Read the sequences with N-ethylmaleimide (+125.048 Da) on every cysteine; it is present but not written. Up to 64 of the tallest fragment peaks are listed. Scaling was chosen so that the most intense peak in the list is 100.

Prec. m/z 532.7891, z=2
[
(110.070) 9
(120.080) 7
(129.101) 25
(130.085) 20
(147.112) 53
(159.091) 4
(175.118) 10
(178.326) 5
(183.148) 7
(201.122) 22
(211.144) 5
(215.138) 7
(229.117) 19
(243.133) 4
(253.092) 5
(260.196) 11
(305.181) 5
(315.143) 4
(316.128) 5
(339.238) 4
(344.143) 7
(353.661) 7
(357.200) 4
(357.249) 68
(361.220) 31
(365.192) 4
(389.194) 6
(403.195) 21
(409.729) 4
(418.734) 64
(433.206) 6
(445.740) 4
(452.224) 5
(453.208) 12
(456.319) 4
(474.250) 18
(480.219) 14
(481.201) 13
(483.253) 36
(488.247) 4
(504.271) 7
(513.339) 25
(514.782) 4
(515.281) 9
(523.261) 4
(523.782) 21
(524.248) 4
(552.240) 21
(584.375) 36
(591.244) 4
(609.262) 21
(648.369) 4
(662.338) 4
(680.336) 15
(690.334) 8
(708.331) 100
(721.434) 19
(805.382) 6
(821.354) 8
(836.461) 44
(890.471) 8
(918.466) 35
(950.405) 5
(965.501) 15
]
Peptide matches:
* VEDHAGVPLK, 99%
Modifications: none
Chemical formula: C47H77N13O15
Calculated monoisotopic mass: 1063.5662 Da
Intensity explained: 84%
Bonds covered: 9 of 9
Peptide ends: one end was not made by the enzyme
Order not fixed by the main ion series: none
Fragment annotation: imm(H) at 110.070, y1-18 at 129.101, y1-17 at 130.085, y1 at 147.112, PL-28 internal at 183.148, a2 at 201.122, PL internal at 211.144, b2 at 229.117, DH internal at 253.092, y2 at 260.196, y3-18 at 339.238, b3 at 344.143, y3 at 357.249, y7(2+) at 361.220, HAGV internal at 365.192, b8(2+) at 403.195, y8-18(2+) at 409.729, y8(2+) at 418.734, a4 at 453.208, y4 at 456.319, y9-18(2+) at 474.250, b4 at 481.201, y9(2+) at 483.253, y5 at 513.339, precursor-18(2+) at 523.782, a5 at 524.248, b5 at 552.240, y6 at 584.375, b6 at 609.262, a7 at 680.336, b7 at 708.331, y7 at 721.434, b8 at 805.382, y8 at 836.461, a9 at 890.471, b9 at 918.466, y9 at 965.501

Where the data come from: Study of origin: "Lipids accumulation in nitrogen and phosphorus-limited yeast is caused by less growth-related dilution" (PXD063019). The study's record names Yarrowia lipolytica and Rhodotorula toruloides. Recorded for this sample: strain: IFO0880; material: cells; method: label-free data-dependent acquisition, Orbitrap Fusion Lumos. Proteins were digested with trypsin. Fragmentation = HCD.